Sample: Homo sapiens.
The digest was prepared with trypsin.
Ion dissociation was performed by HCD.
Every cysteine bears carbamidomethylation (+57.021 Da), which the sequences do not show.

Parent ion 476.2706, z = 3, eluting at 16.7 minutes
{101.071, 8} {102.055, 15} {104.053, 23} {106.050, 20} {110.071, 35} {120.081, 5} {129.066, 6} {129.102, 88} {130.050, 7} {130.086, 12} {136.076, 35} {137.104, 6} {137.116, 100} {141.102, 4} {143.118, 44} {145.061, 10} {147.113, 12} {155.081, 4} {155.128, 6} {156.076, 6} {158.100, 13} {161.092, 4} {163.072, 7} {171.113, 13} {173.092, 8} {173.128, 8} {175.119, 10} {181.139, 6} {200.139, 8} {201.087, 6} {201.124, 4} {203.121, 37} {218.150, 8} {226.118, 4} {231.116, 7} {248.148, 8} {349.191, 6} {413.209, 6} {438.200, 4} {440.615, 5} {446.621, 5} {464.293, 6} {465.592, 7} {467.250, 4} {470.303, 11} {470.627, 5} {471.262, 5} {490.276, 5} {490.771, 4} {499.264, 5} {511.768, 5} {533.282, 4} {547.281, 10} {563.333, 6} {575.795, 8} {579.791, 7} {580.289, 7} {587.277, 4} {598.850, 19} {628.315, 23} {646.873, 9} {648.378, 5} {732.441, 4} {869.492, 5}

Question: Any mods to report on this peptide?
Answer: No, nothing to report.

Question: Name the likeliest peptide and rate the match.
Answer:
1. MVAKQHGKVVMAK, probability 99%

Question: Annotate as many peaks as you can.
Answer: 101.071 is imm(Q) | 104.053 is imm(M) | 110.071 is imm(H) | 129.102 is y1-18 | 130.086 is y1-17 | 147.113 is y1 | 200.139 is y2-18 | 201.124 is y2-17 | 203.121 is a2 | 218.150 is y2 | 231.116 is b2 | 349.191 is y3 | 490.276 is b9(2+) | 490.771 is y9-17(2+) | 563.333 is y10(2+) | 598.850 is y11(2+) | 648.378 is y12(2+) | 732.441 is y7 | 869.492 is y8